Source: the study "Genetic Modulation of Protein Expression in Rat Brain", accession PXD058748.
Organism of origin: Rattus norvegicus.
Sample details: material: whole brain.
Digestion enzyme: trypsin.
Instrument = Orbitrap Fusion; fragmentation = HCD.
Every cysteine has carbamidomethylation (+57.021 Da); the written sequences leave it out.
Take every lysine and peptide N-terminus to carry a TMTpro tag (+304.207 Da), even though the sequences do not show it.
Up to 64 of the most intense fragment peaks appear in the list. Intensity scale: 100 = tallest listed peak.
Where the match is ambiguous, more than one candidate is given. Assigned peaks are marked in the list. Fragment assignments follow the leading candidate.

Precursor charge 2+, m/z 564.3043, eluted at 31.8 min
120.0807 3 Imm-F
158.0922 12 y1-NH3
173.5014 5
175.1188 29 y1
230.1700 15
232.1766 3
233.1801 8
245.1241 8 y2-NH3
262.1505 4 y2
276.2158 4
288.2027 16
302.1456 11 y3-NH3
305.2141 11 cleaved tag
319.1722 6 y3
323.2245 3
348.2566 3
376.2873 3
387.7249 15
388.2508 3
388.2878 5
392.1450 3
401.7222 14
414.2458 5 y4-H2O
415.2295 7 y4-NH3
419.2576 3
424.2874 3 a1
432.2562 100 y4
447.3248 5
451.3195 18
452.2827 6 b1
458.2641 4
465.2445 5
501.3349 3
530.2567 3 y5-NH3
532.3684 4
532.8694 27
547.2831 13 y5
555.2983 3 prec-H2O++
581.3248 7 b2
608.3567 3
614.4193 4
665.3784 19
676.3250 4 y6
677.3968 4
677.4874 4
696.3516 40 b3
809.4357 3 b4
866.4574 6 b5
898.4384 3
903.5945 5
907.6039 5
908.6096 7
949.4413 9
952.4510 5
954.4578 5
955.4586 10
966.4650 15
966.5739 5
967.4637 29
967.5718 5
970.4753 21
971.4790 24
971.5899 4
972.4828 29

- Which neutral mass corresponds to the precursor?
  1126.594 Da, where the mass equals 2 times (m/z − 1.00728).

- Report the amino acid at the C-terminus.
  Arginine, R.

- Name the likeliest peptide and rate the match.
  FEDLGSR
Conf.: 0.99